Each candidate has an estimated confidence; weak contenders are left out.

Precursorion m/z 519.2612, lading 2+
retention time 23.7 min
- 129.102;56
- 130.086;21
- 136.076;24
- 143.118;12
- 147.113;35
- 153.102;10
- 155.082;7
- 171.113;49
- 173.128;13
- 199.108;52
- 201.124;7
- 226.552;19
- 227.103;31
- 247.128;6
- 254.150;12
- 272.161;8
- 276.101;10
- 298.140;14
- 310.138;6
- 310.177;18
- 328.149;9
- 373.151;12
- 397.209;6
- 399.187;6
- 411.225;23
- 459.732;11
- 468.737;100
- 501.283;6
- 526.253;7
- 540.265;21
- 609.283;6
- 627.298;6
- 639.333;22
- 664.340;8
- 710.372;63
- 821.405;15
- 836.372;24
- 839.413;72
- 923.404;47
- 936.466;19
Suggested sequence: TPEAVETYK
Certainty: near certain, 99%
Also possible: none
Modified residues: none; Theoretical neutral mass: 1036.5077 Da; Mass error: +0.2 ppm; Explained intensity: 78%; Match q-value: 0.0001; Neutral mass: 1036.508 Da
Annotation: y1 +K = 147.113 | y2 +Y = 310.177 | y3 +T = 411.225 | y4 +E = 540.265 | y5 +V = 639.333 | y6 +A = 710.372 | y7 +E = 839.413 | y8 +P = 936.466 | y8++ = 468.737 | b2 +TP = 199.108 | b3 +E = 328.149 | b4 +A = 399.187 | b6 +VE = 627.298 | y1-H2O = 129.102 | y1-NH3 = 130.086 | y7-H2O = 821.405 | y8-H2O++ = 459.732 | b3-H2O = 310.138 | b6-H2O = 609.283 | a2 = 171.113 | PE internal = 227.103 | PEA internal = 298.140 | PEAV internal = 397.209 | PEAVE internal = 526.253 | imm Y = 136.076

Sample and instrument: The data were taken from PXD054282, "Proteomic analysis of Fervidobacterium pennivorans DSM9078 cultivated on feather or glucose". Sample from Fervidobacterium pennivorans DSM 9078. Sample details: strain: DSM 9078; genome: CP003260. Protein digestion was performed with trypsin. The instrument used was Orbitrap Exploris 480.